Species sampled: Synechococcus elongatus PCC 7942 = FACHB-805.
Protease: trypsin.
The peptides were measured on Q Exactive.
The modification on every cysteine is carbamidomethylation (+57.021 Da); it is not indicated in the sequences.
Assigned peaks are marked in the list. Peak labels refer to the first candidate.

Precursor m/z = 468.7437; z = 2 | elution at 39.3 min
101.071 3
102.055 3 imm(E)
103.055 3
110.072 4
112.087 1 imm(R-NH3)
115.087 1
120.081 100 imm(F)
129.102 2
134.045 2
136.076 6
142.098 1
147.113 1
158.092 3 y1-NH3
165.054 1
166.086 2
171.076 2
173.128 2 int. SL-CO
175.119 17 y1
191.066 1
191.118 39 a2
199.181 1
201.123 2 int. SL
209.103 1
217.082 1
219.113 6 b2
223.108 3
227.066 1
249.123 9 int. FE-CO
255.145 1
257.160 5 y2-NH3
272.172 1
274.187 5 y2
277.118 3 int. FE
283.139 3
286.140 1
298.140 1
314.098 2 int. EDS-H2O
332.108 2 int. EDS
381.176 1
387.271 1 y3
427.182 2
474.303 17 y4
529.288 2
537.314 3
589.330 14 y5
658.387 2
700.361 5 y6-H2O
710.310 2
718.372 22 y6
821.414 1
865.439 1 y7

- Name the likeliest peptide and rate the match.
  * AFEDSLVR | 99%

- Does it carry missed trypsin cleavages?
  Count: 0.

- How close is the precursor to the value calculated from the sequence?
  The theoretical m/z is 468.7429, which gives an error of +1.7 ppm.

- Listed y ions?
  y1, y2, y3, y4, y5, y6 and y7.

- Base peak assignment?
  The annotation at m/z 120.081 is imm(F), which stands for the immonium ion of phenylalanine.